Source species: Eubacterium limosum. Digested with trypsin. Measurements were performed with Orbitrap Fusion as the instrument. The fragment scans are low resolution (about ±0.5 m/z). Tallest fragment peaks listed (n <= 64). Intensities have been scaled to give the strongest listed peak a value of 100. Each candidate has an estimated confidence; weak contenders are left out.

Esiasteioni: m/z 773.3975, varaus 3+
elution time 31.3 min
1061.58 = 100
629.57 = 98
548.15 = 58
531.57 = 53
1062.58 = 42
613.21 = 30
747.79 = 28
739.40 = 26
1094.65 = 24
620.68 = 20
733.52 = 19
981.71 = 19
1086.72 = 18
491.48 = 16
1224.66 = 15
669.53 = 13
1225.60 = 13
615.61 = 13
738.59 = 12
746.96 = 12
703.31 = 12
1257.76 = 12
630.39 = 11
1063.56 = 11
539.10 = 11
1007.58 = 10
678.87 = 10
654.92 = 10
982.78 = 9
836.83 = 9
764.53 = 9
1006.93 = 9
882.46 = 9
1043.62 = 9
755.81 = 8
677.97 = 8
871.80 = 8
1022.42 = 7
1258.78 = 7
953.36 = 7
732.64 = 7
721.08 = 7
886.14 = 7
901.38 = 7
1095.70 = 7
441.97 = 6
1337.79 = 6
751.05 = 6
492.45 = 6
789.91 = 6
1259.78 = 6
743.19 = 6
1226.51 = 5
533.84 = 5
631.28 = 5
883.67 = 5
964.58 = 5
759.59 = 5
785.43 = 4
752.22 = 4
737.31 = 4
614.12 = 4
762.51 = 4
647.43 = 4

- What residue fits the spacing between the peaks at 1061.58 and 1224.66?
  The difference is 163.08, which corresponds to tyrosine (Y), residue mass 163.06.

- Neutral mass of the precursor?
  The neutral mass is 2317.171 Da, from (m/z − 1.00728) × 3.

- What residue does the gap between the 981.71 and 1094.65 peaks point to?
  A residue mass of 113.08, that of leucine or isoleucine (L/I), matches the observed gap of 112.94.

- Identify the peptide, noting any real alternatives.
  1. RVDSLPDVVLYPSETEEIEK - firm, 99%

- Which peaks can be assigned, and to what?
  647.43 y5 | 1061.58 y9 | 531.57 y9^2 | 1224.66 y10 | 613.21 y10^2 | 882.46 b8 | 441.97 b8^2 | 981.71 b9 | 491.48 b9^2 | 1094.65 b10 | 548.15 b10^2 | 1257.76 b11 | 629.57 b11^2 | 677.97 b12^2 | 836.83 b15^2 | 1086.72 b19^2 | 1043.62 y9-H2O | 759.59 y13-H2O^2 | 539.10 b10-H2O^2 | 982.78 b9+i | 1062.58 y9+i | 1095.70 b10+i | 1225.60 y10+i | 1258.78 b11+i

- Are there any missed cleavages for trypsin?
  1, on the C-terminal side of R1.

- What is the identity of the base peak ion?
  m/z 1061.58 represents y9, namely the last 9 residues (PSETEEIEK), charge 1+.

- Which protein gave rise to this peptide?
  FAD-binding oxidoreductase (B2M23_09225, A0AAC9W3A1), residues 120 to 139; the same sequence is also encoded elsewhere (other genes: 1).

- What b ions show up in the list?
  b8, b9, b10, b11, b12, b15 and b19.